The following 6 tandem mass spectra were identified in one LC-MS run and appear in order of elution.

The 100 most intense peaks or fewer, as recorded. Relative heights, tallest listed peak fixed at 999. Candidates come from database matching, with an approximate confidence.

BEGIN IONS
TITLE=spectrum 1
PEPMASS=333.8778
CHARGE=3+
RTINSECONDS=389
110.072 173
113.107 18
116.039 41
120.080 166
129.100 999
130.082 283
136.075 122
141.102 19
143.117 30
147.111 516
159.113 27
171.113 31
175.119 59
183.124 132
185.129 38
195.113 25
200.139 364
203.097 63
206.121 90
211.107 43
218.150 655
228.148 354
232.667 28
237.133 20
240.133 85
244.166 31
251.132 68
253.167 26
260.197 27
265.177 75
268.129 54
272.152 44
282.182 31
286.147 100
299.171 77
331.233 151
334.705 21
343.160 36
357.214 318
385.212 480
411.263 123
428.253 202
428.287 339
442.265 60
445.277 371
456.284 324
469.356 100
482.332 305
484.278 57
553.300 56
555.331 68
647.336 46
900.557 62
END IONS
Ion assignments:
218.150 → y2
147.111 → y1
445.277 → y4
200.139 → y2-H2O
428.287 → a4
456.284 → b4
357.214 → b3
428.253 → y4-NH3
331.233 → y3
299.171 → NIA internal
900.557 → y8
442.265 → y8-NH3^2
Putative peptide: VKEVVNIAK (0.99)
Share of listed intensity explained: 43% | Backbone bonds with an ion: 7 of 8

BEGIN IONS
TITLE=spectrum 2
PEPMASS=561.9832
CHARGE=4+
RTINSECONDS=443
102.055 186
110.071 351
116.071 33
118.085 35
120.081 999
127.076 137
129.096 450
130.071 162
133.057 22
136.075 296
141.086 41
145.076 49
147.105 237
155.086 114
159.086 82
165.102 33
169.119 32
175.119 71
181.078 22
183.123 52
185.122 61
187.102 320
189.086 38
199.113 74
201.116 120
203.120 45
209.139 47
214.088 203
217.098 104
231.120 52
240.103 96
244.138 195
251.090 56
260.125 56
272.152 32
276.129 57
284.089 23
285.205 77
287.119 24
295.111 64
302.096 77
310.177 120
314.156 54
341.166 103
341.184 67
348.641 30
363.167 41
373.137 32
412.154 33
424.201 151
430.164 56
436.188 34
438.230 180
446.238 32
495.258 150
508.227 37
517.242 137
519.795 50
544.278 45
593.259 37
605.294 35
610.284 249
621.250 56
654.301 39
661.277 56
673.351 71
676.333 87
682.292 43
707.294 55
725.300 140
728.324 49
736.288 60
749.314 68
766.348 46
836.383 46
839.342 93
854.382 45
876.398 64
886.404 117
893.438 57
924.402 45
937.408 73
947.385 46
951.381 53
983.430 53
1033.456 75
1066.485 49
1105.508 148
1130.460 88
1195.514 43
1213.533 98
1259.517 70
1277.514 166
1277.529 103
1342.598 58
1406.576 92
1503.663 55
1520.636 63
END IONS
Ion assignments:
120.081 → immonium F
110.071 → immonium H
136.075 → immonium Y
610.284 → y5
102.055 → immonium E
725.300 → y6
310.177 → y2
1277.529 → b10
1213.533 → b10-CH4SO
839.342 → y7
1406.576 → b11
1259.517 → b10-H2O
295.111 → b2
1520.636 → b12
661.277 → y11^2
1503.663 → y13-H2O
707.294 → y6-H2O
951.381 → y8-NH3
924.402 → b7
593.259 → y5-NH3
Putative peptide: FM[+15.9949]EYHISHTDENDGENYK (0.90)
Share of listed intensity explained: 34% | Backbone bonds with an ion: 7 of 17

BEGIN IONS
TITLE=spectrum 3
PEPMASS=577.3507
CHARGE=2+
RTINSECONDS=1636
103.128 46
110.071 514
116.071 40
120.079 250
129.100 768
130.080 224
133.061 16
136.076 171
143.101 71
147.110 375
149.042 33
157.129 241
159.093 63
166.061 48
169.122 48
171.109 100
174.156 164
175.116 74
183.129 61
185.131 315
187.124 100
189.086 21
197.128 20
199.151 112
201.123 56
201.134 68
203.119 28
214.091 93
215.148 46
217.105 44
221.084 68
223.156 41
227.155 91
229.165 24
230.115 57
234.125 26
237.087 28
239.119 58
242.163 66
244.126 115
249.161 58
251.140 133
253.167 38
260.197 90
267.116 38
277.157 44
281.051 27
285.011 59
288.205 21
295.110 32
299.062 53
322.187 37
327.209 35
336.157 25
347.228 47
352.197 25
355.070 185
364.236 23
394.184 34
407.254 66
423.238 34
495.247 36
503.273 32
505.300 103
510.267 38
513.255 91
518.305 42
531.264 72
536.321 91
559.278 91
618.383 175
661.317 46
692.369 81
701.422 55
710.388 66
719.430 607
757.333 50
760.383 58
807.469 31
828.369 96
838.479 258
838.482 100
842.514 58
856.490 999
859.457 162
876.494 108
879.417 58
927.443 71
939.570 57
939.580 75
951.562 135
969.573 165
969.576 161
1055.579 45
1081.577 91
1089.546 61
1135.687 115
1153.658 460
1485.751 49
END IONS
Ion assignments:
856.490 → y8
719.430 → y7
110.071 → immonium H
185.131 → b2
838.479 → y8-H2O
618.383 → y6
969.573 → y9
951.562 → y9-H2O
876.494 → b9-H2O
505.300 → y5
536.321 → b5
260.197 → y2
701.422 → y7-H2O
347.228 → y3
518.305 → b5-H2O
423.238 → HTLA internal
807.469 → b8
352.197 → IHT internal
364.236 → LIH internal
Putative peptide: ALIHTLASSLK (0.98)
Share of listed intensity explained: 35% | Backbone bonds with an ion: 7 of 10

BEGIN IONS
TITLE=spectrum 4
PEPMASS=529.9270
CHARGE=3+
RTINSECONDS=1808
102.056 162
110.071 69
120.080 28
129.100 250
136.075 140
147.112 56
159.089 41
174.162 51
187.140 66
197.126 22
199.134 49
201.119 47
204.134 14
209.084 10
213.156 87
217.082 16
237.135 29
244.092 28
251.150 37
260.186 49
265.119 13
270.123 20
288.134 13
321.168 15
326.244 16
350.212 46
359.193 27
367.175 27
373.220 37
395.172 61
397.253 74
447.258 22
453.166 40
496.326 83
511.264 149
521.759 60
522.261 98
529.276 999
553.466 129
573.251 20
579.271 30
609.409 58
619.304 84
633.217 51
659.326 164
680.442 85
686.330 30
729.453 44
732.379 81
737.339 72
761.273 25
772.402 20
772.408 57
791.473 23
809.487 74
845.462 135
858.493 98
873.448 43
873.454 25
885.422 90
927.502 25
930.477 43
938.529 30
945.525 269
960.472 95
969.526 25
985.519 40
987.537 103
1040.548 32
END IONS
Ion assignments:
102.056 → immonium E
136.075 → immonium Y
680.442 → y6
496.326 → y4
397.253 → y3
809.487 → y7
110.071 → immonium H
609.409 → y5
147.112 → y1
633.217 → b5-NH3
199.134 → y3^2
938.529 → y8
244.092 → b2
761.273 → b6-H2O
791.473 → y7-H2O
Putative peptide: QDENYEEAIVHLK (0.99)
Share of listed intensity explained: 20% | Backbone bonds with an ion: 8 of 12

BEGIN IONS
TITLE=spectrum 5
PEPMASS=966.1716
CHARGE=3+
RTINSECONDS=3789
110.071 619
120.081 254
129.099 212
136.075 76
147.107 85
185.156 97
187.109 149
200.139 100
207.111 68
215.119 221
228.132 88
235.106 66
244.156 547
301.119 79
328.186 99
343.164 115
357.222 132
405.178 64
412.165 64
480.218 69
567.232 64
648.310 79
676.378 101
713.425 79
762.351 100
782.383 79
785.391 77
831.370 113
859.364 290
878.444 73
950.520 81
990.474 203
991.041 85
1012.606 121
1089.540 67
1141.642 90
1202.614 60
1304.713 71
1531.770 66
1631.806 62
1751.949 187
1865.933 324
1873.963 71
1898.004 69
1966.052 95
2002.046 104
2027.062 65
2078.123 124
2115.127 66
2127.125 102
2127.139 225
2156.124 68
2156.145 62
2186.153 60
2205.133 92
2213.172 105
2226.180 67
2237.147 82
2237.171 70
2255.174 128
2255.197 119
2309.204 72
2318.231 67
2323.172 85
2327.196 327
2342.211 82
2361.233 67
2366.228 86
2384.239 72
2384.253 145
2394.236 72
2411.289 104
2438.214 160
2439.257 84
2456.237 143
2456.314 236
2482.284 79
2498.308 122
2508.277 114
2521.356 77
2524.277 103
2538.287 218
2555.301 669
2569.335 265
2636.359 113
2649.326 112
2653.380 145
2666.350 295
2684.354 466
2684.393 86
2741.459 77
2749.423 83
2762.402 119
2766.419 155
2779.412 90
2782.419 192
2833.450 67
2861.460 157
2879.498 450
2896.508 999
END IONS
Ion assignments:
2896.508 → p
120.081 → immonium F
2456.314 → y21-H2O
2653.380 → b23
1012.606 → y9
2636.359 → b23-NH3
2002.046 → y17
1141.642 → y10
2749.423 → y24
713.425 → y6
782.383 → b7
136.075 → immonium Y
878.444 → b15^2
1873.963 → y16
1304.713 → y11
207.111 → a2
2361.233 → y20
235.106 → b2
2115.127 → y18
405.178 → b4-H2O
Putative peptide: FSSTLM[+15.9949]VIKPEQSQYESLVNEIIPK (0.90)
Share of listed intensity explained: 20% | Backbone bonds with an ion: 11 of 24

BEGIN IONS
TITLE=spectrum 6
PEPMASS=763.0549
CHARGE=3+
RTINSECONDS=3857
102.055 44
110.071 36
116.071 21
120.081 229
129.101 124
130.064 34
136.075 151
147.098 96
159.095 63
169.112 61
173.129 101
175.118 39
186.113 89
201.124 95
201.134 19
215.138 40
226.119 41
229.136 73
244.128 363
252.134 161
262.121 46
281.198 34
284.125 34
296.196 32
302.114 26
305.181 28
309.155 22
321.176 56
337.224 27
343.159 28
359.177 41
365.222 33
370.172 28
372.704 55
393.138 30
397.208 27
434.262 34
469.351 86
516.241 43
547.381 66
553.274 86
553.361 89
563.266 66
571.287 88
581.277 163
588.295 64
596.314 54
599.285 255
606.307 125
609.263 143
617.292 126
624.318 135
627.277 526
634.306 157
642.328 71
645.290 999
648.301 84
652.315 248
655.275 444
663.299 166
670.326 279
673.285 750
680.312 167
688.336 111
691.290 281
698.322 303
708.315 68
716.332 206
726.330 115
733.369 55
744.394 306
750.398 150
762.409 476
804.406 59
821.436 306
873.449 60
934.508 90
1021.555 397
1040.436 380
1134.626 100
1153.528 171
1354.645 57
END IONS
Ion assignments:
1021.555 → y10
1040.436 → b8
821.436 → y8
120.081 → immonium F
1153.528 → b9
136.075 → immonium Y
750.398 → y7
129.101 → y1-H2O
1134.626 → y11
934.508 → y9
648.301 → b5
804.406 → y8-NH3
321.176 → y3
733.369 → y7-NH3
102.055 → immonium E
226.119 → b2-NH3
434.262 → y4
393.138 → YND internal
343.159 → NDL internal
Putative peptide: NKEEFYNDLISIANTTLSSK (0.90)
Share of listed intensity explained: 22% | Backbone bonds with an ion: 9 of 19

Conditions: The peptides come from proteins digested with trypsin.